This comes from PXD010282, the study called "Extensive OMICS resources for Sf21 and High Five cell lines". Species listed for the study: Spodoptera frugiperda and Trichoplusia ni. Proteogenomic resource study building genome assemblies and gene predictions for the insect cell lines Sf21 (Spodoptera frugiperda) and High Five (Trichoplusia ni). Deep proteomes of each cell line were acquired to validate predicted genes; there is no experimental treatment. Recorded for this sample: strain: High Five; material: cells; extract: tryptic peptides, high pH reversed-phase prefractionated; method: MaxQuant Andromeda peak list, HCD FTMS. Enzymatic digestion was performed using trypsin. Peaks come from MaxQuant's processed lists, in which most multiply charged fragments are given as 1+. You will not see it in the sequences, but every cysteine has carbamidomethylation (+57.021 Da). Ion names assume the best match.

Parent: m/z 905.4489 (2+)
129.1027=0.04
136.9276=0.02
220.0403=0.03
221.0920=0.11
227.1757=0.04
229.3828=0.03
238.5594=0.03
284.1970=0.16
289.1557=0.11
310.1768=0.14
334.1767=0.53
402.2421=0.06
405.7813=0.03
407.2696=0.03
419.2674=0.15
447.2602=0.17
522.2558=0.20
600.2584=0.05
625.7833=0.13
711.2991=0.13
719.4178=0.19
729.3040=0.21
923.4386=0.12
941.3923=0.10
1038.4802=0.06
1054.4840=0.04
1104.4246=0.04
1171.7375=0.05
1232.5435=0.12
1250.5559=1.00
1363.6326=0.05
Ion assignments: 310.1768 (y_2); 522.2558 (y_4); 1038.4802 (y_9); 1250.5559 (y_11); 625.7833 (y_11++); 1363.6326 (y_12); 221.0920 (b_2); 334.1767 (b_3); 447.2602 (b_4); 129.1027 (y_1-H2O); 1232.5435 (y_11-H2O); 419.2674 (a_4); 227.1757 (LL internal); 284.1970 (GLL internal); 600.2584 (PDDGSK internal)
Peptide call: YGLLLPDDGSKEPDYK
Conf.: 0.99
Molecular formula: C82H124N18O28
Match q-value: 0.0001
Precursor neutral mass: 1808.883 Da
Order not shown by the fragments: Y1-G2, P6-D7, D8-E12, P13-D14, Y15-K16